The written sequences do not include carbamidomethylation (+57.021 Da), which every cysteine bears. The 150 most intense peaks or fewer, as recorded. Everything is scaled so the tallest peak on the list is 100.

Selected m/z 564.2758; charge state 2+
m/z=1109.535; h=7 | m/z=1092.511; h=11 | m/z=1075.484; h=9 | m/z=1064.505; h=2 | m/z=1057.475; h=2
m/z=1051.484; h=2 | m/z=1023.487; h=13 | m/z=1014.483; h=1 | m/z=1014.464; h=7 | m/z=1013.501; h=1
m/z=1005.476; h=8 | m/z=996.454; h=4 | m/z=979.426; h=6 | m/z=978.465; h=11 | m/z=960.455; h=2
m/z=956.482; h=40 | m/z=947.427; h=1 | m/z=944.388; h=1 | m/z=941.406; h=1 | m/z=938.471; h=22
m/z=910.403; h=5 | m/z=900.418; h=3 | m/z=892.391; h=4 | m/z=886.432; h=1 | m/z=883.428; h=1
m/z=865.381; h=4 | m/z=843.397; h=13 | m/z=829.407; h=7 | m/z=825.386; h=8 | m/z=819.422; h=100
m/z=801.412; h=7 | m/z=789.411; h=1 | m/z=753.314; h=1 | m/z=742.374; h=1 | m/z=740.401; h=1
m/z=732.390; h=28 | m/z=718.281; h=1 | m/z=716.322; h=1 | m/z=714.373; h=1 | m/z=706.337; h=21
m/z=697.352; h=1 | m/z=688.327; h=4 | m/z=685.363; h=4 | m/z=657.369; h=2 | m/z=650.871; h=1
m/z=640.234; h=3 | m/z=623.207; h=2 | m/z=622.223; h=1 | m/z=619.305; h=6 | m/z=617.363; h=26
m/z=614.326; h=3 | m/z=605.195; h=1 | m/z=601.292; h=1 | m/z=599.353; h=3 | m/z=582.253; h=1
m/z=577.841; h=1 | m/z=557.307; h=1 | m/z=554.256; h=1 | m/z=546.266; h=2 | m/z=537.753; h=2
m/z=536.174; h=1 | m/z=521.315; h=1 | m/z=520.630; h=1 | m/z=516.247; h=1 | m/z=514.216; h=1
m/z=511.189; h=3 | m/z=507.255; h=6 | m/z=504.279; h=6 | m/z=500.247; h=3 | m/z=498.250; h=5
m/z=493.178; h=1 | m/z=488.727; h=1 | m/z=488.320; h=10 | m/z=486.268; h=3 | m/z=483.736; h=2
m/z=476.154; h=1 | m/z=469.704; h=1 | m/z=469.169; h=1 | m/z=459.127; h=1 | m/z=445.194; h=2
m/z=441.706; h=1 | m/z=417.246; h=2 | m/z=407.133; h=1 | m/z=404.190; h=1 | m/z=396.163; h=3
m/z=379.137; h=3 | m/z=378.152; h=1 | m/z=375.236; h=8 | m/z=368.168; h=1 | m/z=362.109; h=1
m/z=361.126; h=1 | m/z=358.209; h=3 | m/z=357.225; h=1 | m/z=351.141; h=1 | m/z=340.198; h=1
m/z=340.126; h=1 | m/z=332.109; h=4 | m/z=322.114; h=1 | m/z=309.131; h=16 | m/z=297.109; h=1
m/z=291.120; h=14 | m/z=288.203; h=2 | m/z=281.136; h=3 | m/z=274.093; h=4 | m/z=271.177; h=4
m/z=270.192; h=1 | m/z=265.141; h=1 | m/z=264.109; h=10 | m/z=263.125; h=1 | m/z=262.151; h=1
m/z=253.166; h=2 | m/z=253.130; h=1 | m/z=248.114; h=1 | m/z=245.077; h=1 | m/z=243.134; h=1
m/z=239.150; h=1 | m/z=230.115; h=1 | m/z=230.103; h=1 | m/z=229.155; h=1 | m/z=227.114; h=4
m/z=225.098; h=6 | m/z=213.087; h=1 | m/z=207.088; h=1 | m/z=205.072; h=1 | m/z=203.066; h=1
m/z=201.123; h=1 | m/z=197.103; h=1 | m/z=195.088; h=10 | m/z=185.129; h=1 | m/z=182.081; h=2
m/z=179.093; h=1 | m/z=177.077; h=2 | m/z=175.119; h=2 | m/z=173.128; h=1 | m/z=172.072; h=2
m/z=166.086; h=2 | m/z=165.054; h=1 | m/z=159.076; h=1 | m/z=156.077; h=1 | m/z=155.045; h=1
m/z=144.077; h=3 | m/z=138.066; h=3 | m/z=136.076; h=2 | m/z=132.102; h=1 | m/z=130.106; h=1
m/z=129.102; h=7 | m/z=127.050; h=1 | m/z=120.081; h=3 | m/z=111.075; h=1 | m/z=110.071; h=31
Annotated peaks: 132.102 [y1], 288.203 [y2], 375.236 [y3], 488.320 [y4], 617.363 [y5], 732.390 [y6], 819.422 [y7], 956.482 [y8], 1013.501 [y9], 507.255 [y9²⁺], 172.072 [b2], 309.131 [b3], 396.163 [b4], 511.189 [b5], 640.234 [b6], 753.314 [b7], 996.454 [b9], 270.192 [y2-H2O], 271.177 [y2-NH3], 357.225 [y3-H2O], 358.209 [y3-NH3], 599.353 [y5-H2O], 714.373 [y6-H2O], 801.412 [y7-H2O], 938.471 [y8-H2O], 498.250 [y9-H2O²⁺], 155.045 [b2-NH3], 291.120 [b3-H2O], 378.152 [b4-H2O], 379.137 [b4-NH3], 493.178 [b5-H2O], 622.223 [b6-H2O], 623.207 [b6-NH3], 979.426 [b9-NH3], 144.077 [a2], 281.136 [a3], 368.168 [a4], 173.128 [int. IS-CO], 195.088 [int. GH], 197.103 [int. HS-CO], 201.123 [int. IS], 203.066 [int. SD], 207.088 [int. HS-H2O], 225.098 [int. HS], 243.134 [int. EI], 245.077 [int. DE], 322.114 [int. HSD-H2O], 332.109 [int. SDE], 340.126 [int. HSD], 445.194 [int. SDEI], 469.169 [int. HSDE], 486.268 [int. EISR], 110.071 [imm. H], 111.075 [imm. H iso1]
Hits: {"NGHSDEISRL": "99%"}
Calculated monoisotopic mass: 1126.5367 Da | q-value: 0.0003 | Protein: Pre-rRNA-processing protein pro-1 (pro-1, Q22006) | Species: Caenorhabditis elegans | Order not shown by the fragments: none

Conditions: The sample comes from Caenorhabditis elegans. The study asks whether the disordered C-terminal domain of the synaptonemal complex protein SYP-4 carries phosphorylation sites that regulate meiotic crossovers in C. elegans. HA-tagged SYP-4 was immunoprecipitated from meiotic nuclei of synchronised young adults (three biological replicates; two trypsin-digested, one chymotrypsin-digested) and analysed for phosphosites. There are no treatment or genotype comparisons. Conditions of this sample: strain: syp-4::ha(ie29); gfp::cosa-1(meIs8); genotype: HA-tagged SYP-4, GFP-tagged COSA-1; material: meiotic nuclei from germline; time: young adult (48 hours after L1); medium: peptone-enriched nematode growth medium with E. coli OP50; treatment: bait: anti-HA antibody (SYP-4::HA); extract: anti-HA immunoprecipitation, in-gel digestion. Proteolysis was carried out with chymotrypsin.